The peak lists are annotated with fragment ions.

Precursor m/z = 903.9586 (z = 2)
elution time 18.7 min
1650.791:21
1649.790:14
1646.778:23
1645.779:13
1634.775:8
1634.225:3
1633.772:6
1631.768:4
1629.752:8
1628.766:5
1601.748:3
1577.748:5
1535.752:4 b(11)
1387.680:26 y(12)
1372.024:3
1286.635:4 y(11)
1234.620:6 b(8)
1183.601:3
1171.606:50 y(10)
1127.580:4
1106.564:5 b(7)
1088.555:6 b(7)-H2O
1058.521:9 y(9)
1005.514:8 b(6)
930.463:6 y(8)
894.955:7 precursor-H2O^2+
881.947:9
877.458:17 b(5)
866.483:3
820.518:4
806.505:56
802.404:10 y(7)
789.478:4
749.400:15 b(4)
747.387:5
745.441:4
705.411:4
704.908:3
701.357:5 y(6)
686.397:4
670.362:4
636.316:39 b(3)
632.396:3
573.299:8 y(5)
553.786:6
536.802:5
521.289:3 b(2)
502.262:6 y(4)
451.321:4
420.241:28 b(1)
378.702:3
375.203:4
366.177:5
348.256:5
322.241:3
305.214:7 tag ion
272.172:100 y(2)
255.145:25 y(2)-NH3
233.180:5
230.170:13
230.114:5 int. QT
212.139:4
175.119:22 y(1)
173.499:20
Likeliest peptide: (+304.21)-DTDLQQTQATEPR
Match confidence: 0.99
Mods: a TMTpro tag on the N-terminus
Chemical formula: C68[13C]7H124N20[15N]2O29
Share of listed intensity explained: 58%
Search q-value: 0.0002
Measured neutral mass: 1805.903 Da

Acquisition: The sample under study is from Rattus norvegicus. Sample details: material: whole brain. The proteins were cleaved with trypsin. MS/MS on Orbitrap Fusion, fragmentation by HCD.